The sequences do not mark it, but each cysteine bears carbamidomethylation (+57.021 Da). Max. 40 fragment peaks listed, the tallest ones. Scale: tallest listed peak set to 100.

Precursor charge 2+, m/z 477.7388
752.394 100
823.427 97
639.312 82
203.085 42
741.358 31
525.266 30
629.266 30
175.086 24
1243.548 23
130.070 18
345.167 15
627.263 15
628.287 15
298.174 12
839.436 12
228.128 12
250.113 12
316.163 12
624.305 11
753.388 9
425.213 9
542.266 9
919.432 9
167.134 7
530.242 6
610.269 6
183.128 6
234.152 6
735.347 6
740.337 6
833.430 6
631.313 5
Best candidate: MALNYQSK 99%
Mods: none
Intensity explained: 53%
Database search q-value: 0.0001
Fragment matches:
- y4, 525.266
- y5 +N, 639.312
- y6 +L, 752.394
- y7 +A, 823.427
- b2 +MA, 203.085
- b3 +L, 316.163

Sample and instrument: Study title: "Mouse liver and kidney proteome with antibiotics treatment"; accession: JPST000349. The sample originates from Mus musculus. The sample: material: kidney. The enzyme used for digestion was trypsin. Spectra were acquired on TripleTOF 5600.